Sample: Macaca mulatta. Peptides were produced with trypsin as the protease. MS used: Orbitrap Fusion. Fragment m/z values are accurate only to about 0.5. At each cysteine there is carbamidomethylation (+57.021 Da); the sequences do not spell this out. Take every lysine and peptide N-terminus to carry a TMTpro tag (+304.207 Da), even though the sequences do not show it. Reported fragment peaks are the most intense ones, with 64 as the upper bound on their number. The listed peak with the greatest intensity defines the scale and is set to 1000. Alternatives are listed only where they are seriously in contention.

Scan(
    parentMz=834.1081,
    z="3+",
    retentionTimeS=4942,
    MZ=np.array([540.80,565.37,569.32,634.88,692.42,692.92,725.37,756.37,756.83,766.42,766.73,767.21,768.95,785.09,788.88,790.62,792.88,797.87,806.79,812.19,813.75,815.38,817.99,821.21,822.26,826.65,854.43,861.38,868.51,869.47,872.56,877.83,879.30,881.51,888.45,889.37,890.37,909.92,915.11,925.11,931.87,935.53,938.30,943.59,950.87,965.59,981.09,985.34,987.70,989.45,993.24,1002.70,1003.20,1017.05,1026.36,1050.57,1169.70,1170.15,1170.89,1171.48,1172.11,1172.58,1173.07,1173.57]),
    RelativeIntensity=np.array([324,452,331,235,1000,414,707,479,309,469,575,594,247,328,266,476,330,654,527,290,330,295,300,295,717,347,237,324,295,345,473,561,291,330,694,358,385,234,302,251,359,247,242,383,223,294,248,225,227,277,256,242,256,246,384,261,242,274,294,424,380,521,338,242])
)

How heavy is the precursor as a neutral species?
(m/z − 1.00728) × 3 = 2499.302 Da.

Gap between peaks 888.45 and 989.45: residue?
They sit 101.00 apart, and that matches threonine (T) (residue mass 101.05).

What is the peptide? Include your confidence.
#1 IILLADHGMDQTYCNK: 99%

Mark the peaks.
565.37 (y2+) | 725.37 (y3+) | 888.45 (y4+) | 989.45 (y5+) | 872.56 (y12++) | 985.34 (y14++) | 943.59 (b6+) | 540.80 (b7++) | 569.32 (b8++) | 634.88 (b9++) | 692.42 (b10++) | 756.37 (b11++) | 806.79 (b12++) | 889.37 (y4+ isotope)